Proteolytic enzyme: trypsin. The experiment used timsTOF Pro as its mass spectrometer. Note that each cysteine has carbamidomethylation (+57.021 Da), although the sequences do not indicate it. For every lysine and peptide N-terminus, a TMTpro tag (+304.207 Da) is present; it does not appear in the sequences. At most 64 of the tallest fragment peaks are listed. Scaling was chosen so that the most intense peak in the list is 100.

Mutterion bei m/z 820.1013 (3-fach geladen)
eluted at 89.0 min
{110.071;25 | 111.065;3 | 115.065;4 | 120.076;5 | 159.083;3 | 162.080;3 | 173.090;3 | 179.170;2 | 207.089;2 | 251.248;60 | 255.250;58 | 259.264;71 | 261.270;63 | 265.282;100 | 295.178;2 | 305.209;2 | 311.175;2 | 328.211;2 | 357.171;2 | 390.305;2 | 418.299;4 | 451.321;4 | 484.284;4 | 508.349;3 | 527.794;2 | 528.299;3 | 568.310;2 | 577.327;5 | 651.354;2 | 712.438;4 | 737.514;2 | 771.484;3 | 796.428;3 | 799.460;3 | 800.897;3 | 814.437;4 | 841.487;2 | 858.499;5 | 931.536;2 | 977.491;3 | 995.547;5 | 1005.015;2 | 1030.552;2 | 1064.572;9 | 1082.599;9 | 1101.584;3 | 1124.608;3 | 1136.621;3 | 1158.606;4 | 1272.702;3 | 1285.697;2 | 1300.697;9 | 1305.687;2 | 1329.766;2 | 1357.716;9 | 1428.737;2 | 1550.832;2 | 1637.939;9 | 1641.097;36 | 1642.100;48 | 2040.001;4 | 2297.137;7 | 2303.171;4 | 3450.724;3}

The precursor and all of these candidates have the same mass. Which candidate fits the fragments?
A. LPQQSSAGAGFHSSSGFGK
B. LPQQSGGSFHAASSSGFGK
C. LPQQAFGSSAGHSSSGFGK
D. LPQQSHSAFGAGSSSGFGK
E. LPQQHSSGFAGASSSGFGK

Chosen: D (LPQQSHSAFGAGSSSGFGK).

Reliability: 0.99
Peak labels:
- immonium H, 110.07
- y3^2+, 328.21
- a1, 390.31
- b1, 418.30
- y1, 451.32
- y2, 508.35
- b8-18^2+, 568.31
- b8^2+, 577.33
- y4, 712.44
- y5, 799.46
- y14^2+, 800.90
- precursor-17^3+, 814.44
- b5-17, 841.49
- b5, 858.50
- b6, 995.55
- y8, 1030.55
- b7-18, 1064.57
- b7, 1082.60
- y9, 1101.58
- b8-17, 1136.62
- y10, 1158.61
- a9, 1272.70
- b9, 1300.70
- y11, 1305.69
- b10, 1357.72
- b11, 1428.74